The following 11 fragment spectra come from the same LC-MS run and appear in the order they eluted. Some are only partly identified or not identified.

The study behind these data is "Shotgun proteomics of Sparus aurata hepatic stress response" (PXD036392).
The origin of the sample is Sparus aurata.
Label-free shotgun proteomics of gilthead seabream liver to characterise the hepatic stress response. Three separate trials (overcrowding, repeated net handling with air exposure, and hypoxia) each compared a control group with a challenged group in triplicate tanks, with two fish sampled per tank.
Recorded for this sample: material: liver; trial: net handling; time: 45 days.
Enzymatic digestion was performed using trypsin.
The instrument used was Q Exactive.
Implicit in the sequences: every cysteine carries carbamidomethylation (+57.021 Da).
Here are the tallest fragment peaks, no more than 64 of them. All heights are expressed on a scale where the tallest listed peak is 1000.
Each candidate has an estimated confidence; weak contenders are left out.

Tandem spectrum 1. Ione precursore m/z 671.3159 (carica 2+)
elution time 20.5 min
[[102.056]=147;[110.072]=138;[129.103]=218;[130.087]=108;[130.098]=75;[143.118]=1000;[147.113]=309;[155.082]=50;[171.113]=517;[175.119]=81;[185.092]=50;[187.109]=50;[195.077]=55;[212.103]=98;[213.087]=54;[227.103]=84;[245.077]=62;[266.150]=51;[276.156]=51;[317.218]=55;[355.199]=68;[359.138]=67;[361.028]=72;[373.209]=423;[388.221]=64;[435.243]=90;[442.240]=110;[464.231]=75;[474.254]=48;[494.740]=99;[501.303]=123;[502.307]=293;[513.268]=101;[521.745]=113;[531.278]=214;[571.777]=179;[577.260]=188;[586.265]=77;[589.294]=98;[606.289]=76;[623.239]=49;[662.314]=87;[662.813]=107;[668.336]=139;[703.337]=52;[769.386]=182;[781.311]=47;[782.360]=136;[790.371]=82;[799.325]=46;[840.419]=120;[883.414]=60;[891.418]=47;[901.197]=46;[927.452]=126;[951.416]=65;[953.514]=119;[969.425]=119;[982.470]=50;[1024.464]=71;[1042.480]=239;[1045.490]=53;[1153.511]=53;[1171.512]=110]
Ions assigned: {"y1 +K": 147.113, "y2 +E": 276.156, "y3 +P": 373.209, "y4 +T": 474.254, "y5 +G": 531.278, "y6 +H": 668.336, "y7 +T": 769.386, "y8 +A": 840.419, "y9 +S": 927.452, "y9^2": 464.231, "y10 +D": 1042.480, "y10^2": 521.745, "y11 +E": 1171.512, "y11^2": 586.265, "b2 +GL": 171.113, "b10": 969.425, "y1-18": 129.103, "y1-17": 130.087, "y3-18": 355.199, "y5-18": 513.268, "y10-18": 1024.464, "y11-18": 1153.511, "y11-18^2": 577.260, "b10-18": 951.416, "a2": 143.118, "precursor-18^2": 662.314, "precursor-17^2": 662.813, "PE internal": 227.103, "ED internal": 245.077, "immonium E": 102.056, "immonium H": 110.072}
Peptide: GLEDSATHGTPEK (confidence 0.99)
PTMs: none | From protein: Death associated protein 1b (DAPL1, A0A671YTY3)

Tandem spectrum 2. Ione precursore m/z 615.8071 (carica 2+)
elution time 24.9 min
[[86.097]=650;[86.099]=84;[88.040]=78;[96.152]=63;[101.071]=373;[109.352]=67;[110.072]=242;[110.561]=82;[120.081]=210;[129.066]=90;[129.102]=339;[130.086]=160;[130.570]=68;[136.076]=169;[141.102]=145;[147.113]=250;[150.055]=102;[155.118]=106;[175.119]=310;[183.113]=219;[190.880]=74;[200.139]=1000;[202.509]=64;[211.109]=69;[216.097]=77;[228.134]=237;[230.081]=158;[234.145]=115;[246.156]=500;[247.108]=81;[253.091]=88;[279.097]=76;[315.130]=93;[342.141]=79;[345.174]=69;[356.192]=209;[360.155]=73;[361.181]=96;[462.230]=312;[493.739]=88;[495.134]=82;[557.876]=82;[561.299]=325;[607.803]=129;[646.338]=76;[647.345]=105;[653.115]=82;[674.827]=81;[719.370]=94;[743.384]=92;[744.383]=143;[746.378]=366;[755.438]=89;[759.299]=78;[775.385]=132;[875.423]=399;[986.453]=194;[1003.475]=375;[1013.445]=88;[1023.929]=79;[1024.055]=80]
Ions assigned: {"y1 +R": 175.119, "y2 +A": 246.156, "y3 +D": 361.181, "y4 +T": 462.230, "y5 +V": 561.299, "y7 +GQ": 746.378, "y8 +E": 875.423, "y9 +Q": 1003.475, "b2 +NL": 228.134, "b3 +Q": 356.192, "y9-17": 986.453, "b2-17": 211.109, "a2": 200.139, "QEG internal": 315.130, "immonium L/I": 86.097, "immonium D": 88.040, "immonium Q": 101.071}
Peptide: NLQEGQVTDAR (confidence 0.99)
PTMs: none | From protein: CCR4-NOT transcription complex subunit 9 (CNOT9, A0A671U5S4)

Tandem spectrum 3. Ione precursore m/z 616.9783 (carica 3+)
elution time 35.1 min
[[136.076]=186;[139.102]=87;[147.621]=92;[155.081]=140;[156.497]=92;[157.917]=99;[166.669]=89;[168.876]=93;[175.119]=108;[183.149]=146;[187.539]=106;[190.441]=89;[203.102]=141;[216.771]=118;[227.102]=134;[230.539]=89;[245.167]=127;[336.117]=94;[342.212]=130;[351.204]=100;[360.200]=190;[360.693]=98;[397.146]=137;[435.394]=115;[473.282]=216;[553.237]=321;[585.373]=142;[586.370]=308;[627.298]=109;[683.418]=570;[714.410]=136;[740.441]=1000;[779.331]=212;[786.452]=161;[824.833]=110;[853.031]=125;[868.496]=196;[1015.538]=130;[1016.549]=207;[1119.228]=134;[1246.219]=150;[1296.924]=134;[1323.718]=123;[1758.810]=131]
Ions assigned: {"y1 +R": 175.119, "y3 +NA": 360.200, "y4 +I": 473.282, "y5 +L": 586.370, "y6 +P": 683.418, "y6^2": 342.212, "y7 +G": 740.441, "y8 +Q": 868.496, "b6": 553.237, "b8 +PE": 779.331, "GP internal": 155.081, "TT internal": 203.102, "PE internal": 227.102, "HGSD internal": 397.146}
Peptide: VGHGSDPETTQGPLINAR (confidence 0.99)
PTMs: none | From protein: Succinate-semialdehyde dehydrogenase (ALDH5A1, A0A671WHH4)

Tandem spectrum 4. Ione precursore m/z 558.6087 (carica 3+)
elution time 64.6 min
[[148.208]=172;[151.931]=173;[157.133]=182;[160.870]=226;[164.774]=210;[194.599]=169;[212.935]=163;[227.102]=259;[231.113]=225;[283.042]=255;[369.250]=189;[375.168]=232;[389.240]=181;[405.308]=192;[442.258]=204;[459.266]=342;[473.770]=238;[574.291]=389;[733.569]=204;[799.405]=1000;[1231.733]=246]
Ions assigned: {"y4": 459.266, "y5 +D": 574.291, "y7 +PQ": 799.405, "b3 +ITC": 375.168}
Peptide: ITCLCQVPQDVANR (confidence 0.90)
PTMs: only the fixed ones | From protein: Alanine--tRNA ligase (AARS, A0A671VHR4)

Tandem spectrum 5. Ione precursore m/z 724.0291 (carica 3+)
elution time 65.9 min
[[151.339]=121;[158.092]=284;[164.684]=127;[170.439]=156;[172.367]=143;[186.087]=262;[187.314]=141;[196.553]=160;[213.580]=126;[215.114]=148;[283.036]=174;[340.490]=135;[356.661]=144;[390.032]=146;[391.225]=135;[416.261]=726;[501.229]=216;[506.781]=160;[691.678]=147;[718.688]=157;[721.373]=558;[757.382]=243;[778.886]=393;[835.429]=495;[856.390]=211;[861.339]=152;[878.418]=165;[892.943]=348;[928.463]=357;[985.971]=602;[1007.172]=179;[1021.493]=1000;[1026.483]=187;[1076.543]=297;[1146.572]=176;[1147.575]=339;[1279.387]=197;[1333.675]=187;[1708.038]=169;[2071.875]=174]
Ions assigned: {"y4": 416.261, "y7 +PED": 757.382, "y9^2 +RV": 506.781, "y13^2": 721.373, "y14^2 +D": 778.886, "y15^2 +L": 835.429, "y16^2 +D": 892.943, "y17^2 +A": 928.463, "y18^2 +D": 985.971, "y19^2 +A": 1021.493, "b5": 501.229, "y1-17": 158.092, "y2-17": 215.114, "b7-17^2": 356.661}
Peptide: KADADLDNSVERVPEDLAGR (confidence 0.99)
PTMs: none | From protein: Soluble scavenger receptor cysteine-rich domain-containing protein SSC5D (LOC115573554, A0A671VY82)

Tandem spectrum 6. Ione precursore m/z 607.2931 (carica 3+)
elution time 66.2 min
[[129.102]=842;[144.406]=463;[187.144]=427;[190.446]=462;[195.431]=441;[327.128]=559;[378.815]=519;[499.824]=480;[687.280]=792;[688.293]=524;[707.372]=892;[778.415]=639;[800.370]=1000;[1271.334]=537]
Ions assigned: {"y6": 707.372, "y7 +A": 778.415, "b6": 687.280, "b7 +L": 800.370, "y1-18": 129.102}
Peptide: SNAHYNLQNAFNVAEK (confidence 0.90)
PTMs: none | From protein: Spectrin beta chain (SPTBN2, A0A671YL46)

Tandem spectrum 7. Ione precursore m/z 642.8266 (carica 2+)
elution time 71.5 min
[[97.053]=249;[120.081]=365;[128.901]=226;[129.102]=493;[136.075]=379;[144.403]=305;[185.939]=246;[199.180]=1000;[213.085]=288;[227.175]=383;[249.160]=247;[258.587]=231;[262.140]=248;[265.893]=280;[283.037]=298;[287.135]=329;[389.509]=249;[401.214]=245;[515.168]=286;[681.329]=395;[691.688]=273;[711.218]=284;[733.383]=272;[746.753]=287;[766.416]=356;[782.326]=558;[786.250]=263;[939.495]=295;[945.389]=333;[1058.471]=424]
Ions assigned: {"y6": 782.326, "y7 +Y": 945.389, "y8 +L": 1058.471, "b2 +IL": 227.175, "a2": 199.180, "immonium Y": 136.075}
Peptide: ILLYTNTCMR (confidence 0.90)
PTMs: only the fixed ones | From protein: Reticulon (RTN1, A0A671WDV1)

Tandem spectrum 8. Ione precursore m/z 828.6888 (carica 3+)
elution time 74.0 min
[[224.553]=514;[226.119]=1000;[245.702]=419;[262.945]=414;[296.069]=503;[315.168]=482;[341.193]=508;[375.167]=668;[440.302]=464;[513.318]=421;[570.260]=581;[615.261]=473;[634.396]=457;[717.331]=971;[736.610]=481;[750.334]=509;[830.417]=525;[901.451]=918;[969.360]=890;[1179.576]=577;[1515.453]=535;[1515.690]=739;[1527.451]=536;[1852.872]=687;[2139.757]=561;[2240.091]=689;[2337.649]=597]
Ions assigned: {"y3 +HGK": 341.193, "y5 +DN": 570.260, "y6 +F": 717.331, "y7 +L": 830.417, "y8 +A": 901.451, "y13": 1515.690, "b3 +NPY": 375.167, "b9": 969.360}
Peptide: NPYGDYDGSPQCTQALFDNHGK (confidence 0.90)
PTMs: only the fixed ones | From protein: Glutathione S-transferase LANCL1 (LANCL1, A0A671WZI2)

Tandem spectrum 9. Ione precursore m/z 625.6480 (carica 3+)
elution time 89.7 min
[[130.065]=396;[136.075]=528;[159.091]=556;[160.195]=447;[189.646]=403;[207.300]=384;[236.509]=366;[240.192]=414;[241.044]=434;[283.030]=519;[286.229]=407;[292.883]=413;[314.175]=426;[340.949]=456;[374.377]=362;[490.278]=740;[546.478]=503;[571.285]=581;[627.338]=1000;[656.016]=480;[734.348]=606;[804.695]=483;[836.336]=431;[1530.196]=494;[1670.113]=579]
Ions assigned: {"y4": 490.278, "y5 +H": 627.338, "y5^2": 314.175, "b5": 571.285, "b6 +Y": 734.348, "immonium Y": 136.075, "immonium W": 159.091}
Peptide: ARVDEYLSWQHMAIR (confidence 0.90)
PTMs: none | From protein: glutathione transferase (gstt1b, A0A671UWT7)

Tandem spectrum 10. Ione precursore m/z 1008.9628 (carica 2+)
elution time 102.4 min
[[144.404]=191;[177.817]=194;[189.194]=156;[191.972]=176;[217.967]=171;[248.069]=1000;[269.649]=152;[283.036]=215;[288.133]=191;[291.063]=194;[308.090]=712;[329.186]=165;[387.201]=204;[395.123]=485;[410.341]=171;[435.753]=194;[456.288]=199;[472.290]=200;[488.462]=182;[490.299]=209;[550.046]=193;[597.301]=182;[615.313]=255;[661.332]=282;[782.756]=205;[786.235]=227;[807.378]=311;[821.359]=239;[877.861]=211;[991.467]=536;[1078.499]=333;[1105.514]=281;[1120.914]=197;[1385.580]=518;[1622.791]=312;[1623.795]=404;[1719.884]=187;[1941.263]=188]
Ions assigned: {"y2 +CE": 308.090, "y3 +S": 395.123, "y12": 1385.580, "b15": 1622.791, "b4-18": 387.201, "b6-17": 615.313, "PSPHEL internal": 661.332, "b15 iso1": 1623.795}
Peptide: VGFTLNPSPHELCAVSCE (confidence 0.60); none of these (confidence 0.40)

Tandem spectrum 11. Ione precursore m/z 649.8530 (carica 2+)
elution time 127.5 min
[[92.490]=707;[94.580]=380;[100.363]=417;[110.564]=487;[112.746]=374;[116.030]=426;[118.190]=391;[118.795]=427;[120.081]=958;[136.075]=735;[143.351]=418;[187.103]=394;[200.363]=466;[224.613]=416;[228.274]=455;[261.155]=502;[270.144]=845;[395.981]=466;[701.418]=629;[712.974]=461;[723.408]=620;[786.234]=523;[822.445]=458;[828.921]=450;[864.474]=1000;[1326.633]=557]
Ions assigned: {"y3 +GGK": 261.155, "y7": 701.418, "y8 +Y": 864.474, "b3-18": 270.144, "immonium F": 120.081, "immonium Y": 136.075}
Peptide: SSLFYVDLIGGK (confidence 0.90)
PTMs: none | From protein: Acylamino-acid-releasing enzyme (apeh, A0A671UZN5)